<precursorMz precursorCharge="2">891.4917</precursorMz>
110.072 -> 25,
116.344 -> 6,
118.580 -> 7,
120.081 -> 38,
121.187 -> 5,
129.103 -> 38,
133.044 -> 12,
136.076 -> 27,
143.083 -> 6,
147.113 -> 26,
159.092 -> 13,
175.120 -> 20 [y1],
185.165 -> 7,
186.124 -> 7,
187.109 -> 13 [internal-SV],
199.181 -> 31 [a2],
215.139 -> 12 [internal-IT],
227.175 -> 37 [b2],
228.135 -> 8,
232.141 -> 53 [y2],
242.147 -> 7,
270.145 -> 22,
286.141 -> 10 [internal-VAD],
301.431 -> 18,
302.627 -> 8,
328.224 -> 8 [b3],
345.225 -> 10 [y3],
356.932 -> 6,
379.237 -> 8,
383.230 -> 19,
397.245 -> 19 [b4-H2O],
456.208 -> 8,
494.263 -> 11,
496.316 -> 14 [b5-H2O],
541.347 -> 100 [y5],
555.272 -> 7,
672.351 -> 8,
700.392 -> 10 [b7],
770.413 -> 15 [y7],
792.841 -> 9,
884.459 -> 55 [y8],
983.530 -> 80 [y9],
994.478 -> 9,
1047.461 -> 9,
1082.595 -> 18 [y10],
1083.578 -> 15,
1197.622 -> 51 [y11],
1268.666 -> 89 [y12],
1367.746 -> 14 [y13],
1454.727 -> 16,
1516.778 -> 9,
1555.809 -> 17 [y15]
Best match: LITSVADVVNNDPVIGR - secure
Mods: none
Chemical formula: C77H132N22O26
Theoretical neutral mass: 1780.9683 Da
Precursor mass error: +0.3 ppm
Bond coverage: 13 of 16
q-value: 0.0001
Source protein: Alpha-1,4 glucan phosphorylase (pygl, Q5RKM9)
Protein positions: 735-751
Taxon: Danio rerio

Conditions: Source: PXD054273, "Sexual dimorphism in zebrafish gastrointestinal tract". The sample originates from Danio rerio. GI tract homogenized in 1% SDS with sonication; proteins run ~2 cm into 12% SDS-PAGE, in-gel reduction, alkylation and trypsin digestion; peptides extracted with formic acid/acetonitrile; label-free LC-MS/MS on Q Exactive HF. Sample conditions: material: gastrointestinal tract. Peptides were produced with trypsin as the protease. Precursors were fragmented using HCD; instrument: Q Exactive HF.